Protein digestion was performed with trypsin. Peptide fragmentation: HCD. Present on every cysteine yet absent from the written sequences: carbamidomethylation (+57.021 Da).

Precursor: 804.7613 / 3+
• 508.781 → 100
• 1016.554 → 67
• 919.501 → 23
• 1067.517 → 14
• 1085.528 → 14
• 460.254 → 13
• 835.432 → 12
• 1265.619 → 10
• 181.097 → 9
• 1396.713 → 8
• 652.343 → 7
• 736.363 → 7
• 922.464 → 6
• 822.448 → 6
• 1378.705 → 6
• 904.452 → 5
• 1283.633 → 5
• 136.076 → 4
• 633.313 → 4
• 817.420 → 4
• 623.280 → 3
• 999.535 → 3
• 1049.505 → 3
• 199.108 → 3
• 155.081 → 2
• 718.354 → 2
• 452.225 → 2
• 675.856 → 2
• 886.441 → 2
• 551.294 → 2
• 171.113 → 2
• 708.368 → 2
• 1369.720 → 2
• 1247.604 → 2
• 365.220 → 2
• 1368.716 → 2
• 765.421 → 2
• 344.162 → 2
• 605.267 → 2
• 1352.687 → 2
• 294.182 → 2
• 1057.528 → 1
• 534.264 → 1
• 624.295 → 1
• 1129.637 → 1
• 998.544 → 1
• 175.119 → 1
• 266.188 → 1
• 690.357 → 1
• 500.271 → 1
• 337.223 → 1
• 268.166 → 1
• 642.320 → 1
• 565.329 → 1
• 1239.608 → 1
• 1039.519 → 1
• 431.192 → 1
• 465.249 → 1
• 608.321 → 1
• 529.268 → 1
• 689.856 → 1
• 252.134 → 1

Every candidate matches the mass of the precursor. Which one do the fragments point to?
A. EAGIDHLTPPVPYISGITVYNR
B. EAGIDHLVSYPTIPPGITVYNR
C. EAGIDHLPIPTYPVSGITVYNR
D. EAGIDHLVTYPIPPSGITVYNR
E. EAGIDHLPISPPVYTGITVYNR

The answer is B.

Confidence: almost certain, 99%
Annotation:
| m/z | ion |
|---|---|
| 136.076 | Y immonium |
| 155.081 | int(PG) |
| 171.113 | int(GI) |
| 175.119 | y1 |
| 181.097 | int(PT-H2O) |
| 199.108 | int(PT) |
| 252.134 | int(PPG) |
| 268.166 | int(PGI) |
| 365.220 | int(IPPG) |
| 452.225 | y3 |
| 460.254 | y8++ |
| 465.249 | int(DHLV) |
| 500.271 | y9-NH3++ |
| 508.781 | y9++ |
| 534.264 | y4-NH3 |
| 551.294 | y4 |
| 605.267 | b6-H2O |
| 623.280 | b6 |
| 633.313 | b12-H2O++ |
| 642.320 | b12++ |
| 652.343 | y5 |
| 689.856 | b13-H2O++ |
| 690.357 | b13-H2O++ iso1 |
| 708.368 | a7 |
| 718.354 | b7-H2O |
| 736.363 | b7 |
| 765.421 | y6 |
| 817.420 | b8-H2O |
| 822.448 | y7 |
| 835.432 | b8 |
| 904.452 | b9-H2O |
| 919.501 | y8 |
| 922.464 | b9 |
| 998.544 | y9-H2O |
| 999.535 | y9-NH3 |
| 1016.554 | y9 |
| 1057.528 | a10 |
| 1067.517 | b10-H2O |
| 1085.528 | b10 |
| 1129.637 | y10 |
| 1265.619 | b12-H2O |
| 1283.633 | b12 |
| 1368.716 | a13 |
| 1369.720 | a13 iso1 |
| 1378.705 | b13-H2O |
| 1396.713 | b13 |